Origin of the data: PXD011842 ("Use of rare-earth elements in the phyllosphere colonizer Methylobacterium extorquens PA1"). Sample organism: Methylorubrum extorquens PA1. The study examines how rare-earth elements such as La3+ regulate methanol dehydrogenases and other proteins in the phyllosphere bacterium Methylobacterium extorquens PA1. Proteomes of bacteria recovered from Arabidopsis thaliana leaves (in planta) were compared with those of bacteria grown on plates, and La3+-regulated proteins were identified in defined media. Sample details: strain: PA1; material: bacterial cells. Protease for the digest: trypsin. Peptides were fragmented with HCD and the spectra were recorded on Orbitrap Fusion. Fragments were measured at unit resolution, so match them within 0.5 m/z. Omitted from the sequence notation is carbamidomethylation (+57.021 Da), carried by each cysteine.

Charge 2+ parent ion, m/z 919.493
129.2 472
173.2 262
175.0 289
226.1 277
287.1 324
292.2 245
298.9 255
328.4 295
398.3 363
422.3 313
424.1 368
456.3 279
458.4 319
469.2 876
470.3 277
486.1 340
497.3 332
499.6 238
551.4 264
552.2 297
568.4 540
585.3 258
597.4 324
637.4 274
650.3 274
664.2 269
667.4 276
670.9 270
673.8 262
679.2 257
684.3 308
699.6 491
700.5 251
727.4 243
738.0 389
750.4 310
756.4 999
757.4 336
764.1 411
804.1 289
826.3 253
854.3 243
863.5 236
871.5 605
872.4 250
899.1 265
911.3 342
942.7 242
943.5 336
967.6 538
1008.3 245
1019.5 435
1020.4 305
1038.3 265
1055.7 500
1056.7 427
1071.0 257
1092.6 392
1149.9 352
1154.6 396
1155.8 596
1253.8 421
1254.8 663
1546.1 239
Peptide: ASGVGNVVVLADGPDLQAR
Chance of being right: 99%
Molecular formula: C78H132N24O27
Explained intensity: 37%
Bonds covered: 9 of 18
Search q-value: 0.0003
Protein match: ANTAR domain-containing protein (BK022_01320, A0A1S1PAY7)
Protein positions: 27-45
Protein's organism: Methylorubrum extorquens
Observed mass: 1836.971 Da
Order not shown by the fragments: A1-N6, P14-A18
Peak labels:
175.0	y1
699.6	y6
756.4	y7
871.5	y8
942.7	y9
1055.7	y10
1154.6	y11
1253.8	y12
486.1	b6
585.3	b7
684.3	b8
967.6	b11
568.4	b7-NH3
667.4	b8-NH3
469.2	b6-NH3 or y4-H2O
700.5	y6 iso1
757.4	y7 iso1
872.4	y8 iso1
1056.7	y10 iso1